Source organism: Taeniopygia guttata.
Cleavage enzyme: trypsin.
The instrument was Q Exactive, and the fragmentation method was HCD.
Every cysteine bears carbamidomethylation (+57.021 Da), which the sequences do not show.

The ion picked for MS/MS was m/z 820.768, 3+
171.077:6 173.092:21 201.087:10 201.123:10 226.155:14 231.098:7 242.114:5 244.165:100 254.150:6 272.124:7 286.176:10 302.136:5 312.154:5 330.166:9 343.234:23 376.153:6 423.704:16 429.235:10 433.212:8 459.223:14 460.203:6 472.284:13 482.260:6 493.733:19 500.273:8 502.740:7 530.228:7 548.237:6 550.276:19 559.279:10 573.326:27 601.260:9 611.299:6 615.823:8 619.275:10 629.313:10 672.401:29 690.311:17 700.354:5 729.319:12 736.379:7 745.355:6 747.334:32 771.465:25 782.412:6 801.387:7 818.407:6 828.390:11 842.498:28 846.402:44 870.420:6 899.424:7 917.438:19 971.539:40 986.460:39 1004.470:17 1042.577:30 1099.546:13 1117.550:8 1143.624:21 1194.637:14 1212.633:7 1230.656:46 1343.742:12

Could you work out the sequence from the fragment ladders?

Precursor m/z 820.768 at 3+ works out to 2459.282 Da neutral mass.

y-ion ladder, read starting at the C-terminus, from H2O plus a proton (19.018):
y2 244.165: +225.147 = maybe K + P; order not shown
y3 343.234: +99.069 = V
y5 573.326: +230.092 = maybe E + T, or M + V; order not shown
y7 771.465: +198.139 = a gap consistent with V + V
y8 842.498: +71.033 = A
y9 971.539: +129.041 = E
y10 1042.577: +71.038 = A
y11 1143.624: +101.047 = T
y13 1343.742: +200.118 = maybe L/I + S, or T + V; order not shown
End of the y ladder to MH+: 1116.55 = residues left unassigned

b series, N-terminal end first, starting from the mass of a proton (1.007):
b2 173.092: +172.085 = maybe A + T; order not shown
b3 286.176: +113.084 = L/I
b4 433.212: +147.036 = M(+15.99)
b5 548.237: +115.025 = D
b6 619.275: +71.038 = A
b7 690.311: +71.036 = A
b8 747.334: +57.023 = G
b9 846.402: +99.068 = V
b10 917.438: +71.036 = A
b11 1004.470: +87.032 = S
b12 1117.550: +113.080 = L/I

Reading, N- to C-terminus: (172.085 Da)LM[+15.9949]DAAGVASL(200.118 Da)TAEA(198.139 Da)(230.092 Da)V(225.147 Da) (unresolved stretches are given as masses). Read L as L or I.

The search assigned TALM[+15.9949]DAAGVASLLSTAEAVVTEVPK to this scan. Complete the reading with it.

- TA: calculated 172.085, observed 172.085
- LS: calculated 200.116, observed 200.118
- VV: calculated 198.137, observed 198.139
- TE: calculated 230.090, observed 230.092
- PK: calculated 225.148, observed 225.147
Its calculated mass is 2459.283 Da, and the precursor gives 2459.282.

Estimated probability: 99%
Ion assignments: 244.165: y2+ | 343.234: y3+ | 573.326: y5+ | 771.465: y7+ | 842.498: y8+ | 971.539: y9+ | 1042.577: y10+ | 1143.624: y11+ | 1343.742: y13+ | 173.092: b2+ | 286.176: b3+ | 433.212: b4+ | 548.237: b5+ | 619.275: b6+ | 690.311: b7+ | 747.334: b8+ | 846.402: b9+ | 917.438: b10+ | 1004.470: b11+ | 1117.550: b12+ | 226.155: y2-H2O+ | 530.228: b5-H2O+ | 601.260: b6-H2O+ | 729.319: b8-H2O+ | 828.390: b9-H2O+ | 899.424: b10-H2O+ | 986.460: b11-H2O+ | 1099.546: b12-H2O+ | 1212.633: b13-H2O+ | 818.407: a9+ | 1230.656: parent++ | 201.087: internal AE | 201.123: internal SL | 231.098: internal TE | 272.124: internal AEA | 302.136: internal TAE | 312.154: internal VTE-H2O | 330.166: internal VTE | 376.153: internal LM[+15.9949]D | 429.235: internal VVTE